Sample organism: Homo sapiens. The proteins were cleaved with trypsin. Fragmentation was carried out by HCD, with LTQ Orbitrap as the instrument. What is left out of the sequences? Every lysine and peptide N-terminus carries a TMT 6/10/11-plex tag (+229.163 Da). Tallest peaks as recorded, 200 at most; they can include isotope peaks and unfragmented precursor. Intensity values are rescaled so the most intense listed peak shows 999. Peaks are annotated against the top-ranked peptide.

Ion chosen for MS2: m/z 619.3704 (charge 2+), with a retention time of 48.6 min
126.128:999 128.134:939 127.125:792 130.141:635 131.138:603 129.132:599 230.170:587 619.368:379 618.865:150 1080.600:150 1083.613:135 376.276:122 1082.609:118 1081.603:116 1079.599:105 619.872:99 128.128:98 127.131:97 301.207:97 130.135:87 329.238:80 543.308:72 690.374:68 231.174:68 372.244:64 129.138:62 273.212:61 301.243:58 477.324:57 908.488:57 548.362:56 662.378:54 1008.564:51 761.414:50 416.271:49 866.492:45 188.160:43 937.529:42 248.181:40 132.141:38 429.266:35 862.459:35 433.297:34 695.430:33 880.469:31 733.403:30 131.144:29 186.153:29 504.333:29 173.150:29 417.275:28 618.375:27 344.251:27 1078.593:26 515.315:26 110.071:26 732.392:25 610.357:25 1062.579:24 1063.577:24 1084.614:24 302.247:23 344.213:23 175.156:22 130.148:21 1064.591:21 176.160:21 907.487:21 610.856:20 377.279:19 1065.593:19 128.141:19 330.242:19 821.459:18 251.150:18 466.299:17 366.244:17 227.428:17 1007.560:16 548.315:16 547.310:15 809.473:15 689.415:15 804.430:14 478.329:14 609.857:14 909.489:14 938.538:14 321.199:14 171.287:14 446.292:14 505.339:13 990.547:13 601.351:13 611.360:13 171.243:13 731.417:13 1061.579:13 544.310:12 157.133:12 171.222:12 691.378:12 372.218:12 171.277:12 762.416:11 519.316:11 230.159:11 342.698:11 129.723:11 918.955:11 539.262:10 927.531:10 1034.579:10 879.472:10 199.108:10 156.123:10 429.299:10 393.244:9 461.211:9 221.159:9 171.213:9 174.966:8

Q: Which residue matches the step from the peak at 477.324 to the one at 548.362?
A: Observed 71.038, residue mass 71.037, matched to alanine (A).

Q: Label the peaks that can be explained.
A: 376.276 (y1); 477.324 (y2); 548.362 (y3); 695.430 (y4); 809.473 (y5); 866.492 (y6); 937.529 (y7); 301.207 (b1); 372.244 (b2); 429.266 (b3); 543.308 (b4); 690.374 (b5); 761.414 (b6); 862.459 (b7); 273.212 (a1); 344.251 (a2); 515.315 (a4); 662.378 (a5); 610.357 (precursor-18^2+); 619.368 (precursor^2+); 230.170 (intact tag); 126.128 (reporter ion); 127.125 (reporter ion); 127.131 (reporter ion); 128.128 (reporter ion); 128.134 (reporter ion); 128.141 (reporter ion); 129.132 (reporter ion); 129.138 (reporter ion); 130.135 (reporter ion); 130.141 (reporter ion); 130.148 (reporter ion); 131.138 (reporter ion); 131.144 (reporter ion); 132.141 (reporter ion 13C); 231.174 (intact tag 13C); 377.279 (y1 13C); 478.329 (y2 13C); 544.310 (b4 13C); 610.856 (precursor-18^2+ 13C); 611.360 (precursor-18^2+ 13C2); 619.872 (precursor^2+ 13C); 691.378 (b5 13C); 762.416 (b6 13C); 938.538 (y7 13C)

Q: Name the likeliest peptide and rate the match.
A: AAGNFATK (0.99)

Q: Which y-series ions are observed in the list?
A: y1, y2, y3, y4, y5, y6 and y7.

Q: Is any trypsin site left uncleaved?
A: Zero.

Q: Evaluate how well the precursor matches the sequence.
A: The error is +2.4 ppm, given a calculated m/z of 619.3689.

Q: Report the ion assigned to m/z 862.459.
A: Peak m/z 862.459 -> b7: the first 7 residues (AAGNFAT), charge 1+.